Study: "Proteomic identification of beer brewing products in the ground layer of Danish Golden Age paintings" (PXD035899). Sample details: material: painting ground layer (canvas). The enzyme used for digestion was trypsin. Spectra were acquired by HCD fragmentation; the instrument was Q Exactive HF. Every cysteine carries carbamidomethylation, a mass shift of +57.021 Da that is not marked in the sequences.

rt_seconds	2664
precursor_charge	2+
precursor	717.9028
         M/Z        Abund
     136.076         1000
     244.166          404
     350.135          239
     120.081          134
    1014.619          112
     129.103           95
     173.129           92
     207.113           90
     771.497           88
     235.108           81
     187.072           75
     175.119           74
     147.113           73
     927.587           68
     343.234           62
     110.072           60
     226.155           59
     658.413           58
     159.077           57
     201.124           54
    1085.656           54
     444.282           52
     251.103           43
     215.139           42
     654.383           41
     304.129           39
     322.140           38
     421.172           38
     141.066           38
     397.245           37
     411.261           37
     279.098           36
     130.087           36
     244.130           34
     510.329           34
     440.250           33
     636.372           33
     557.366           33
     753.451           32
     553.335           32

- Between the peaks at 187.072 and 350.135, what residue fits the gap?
  For a gap of 163.063, the match is tyrosine (Y), with residue mass 163.063.

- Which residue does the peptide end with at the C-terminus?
  Lysine (K).

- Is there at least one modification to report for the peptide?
  Negative.

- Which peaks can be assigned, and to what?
  y1-H2O at 129.103, y1-NH3 at 130.087, Imm-Y at 136.076, y1 at 147.113, a2 at 159.077, int(TV-CO) at 173.129, b2 at 187.072, int(TV) at 201.124, int(YA-CO) at 207.113, int(LT) at 215.139, y2-H2O at 226.155, int(YA) at 235.108, int(SGV) at 244.130, y2 at 244.166, int(DY-CO) at 251.103, int(DY) at 279.098, a3 at 322.140, y3 at 343.234, b3 at 350.135, int(LTVP) at 411.261, b4 at 421.172, y4 at 444.282, y5 at 557.366, y6 at 658.413, y7 at 771.497, y9 at 927.587, y10 at 1014.619, y11 at 1085.656

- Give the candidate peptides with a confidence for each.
  ADYASGVLTLTVPK - near certain